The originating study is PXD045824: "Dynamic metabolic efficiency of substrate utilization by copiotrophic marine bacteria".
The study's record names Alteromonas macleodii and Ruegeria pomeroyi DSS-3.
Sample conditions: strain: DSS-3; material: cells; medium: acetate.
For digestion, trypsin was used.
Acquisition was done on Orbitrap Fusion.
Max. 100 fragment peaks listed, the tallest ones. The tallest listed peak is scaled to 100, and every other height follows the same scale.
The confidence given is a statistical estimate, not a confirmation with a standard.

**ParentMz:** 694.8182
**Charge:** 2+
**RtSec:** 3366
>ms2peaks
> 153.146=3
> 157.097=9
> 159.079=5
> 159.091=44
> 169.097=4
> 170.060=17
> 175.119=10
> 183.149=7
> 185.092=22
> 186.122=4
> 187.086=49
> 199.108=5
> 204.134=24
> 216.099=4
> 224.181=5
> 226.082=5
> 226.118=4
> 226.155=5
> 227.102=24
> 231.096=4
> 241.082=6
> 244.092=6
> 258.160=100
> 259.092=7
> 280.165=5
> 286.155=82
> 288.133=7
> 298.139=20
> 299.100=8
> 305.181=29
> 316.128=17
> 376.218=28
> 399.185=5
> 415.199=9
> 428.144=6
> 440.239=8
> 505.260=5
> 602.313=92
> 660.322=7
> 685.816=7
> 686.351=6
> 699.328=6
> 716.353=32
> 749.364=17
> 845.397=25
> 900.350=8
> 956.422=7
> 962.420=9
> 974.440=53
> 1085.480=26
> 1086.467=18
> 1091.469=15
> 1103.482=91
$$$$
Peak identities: y2 = 204.134; y3 = 305.181; y4 = 376.218; y5 = 505.260; y6 = 602.313; y7 = 716.353; y8 = 845.397; y9 = 974.440; y10 = 1103.482; b2 = 286.155; b3 = 415.199; y2-18 = 186.122; y7-17 = 699.328; y9-18 = 956.422; y10-18 = 1085.480; a2 = 258.160; p-18(2+) = 685.816; internal-PE-28 = 199.108; internal-EN-28 = 216.099; internal-EN-18 = 226.082; internal-PE = 227.102; internal-EE-28 = 231.096; internal-EE-18 = 241.082; internal-EN = 244.092; internal-EE = 259.092; internal-WE-28 = 288.133; internal-PEA = 298.139; internal-WE = 316.128; internal-PEAT = 399.185; immonium W = 159.091
Call: VWEEENPEATGK (confidence 0.99)
PTMs: none | Precursor error: -2.7 ppm | Bond coverage: 9 of 11 | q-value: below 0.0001 | Source protein: Lipoprotein (SPO2936, Q5LPB3)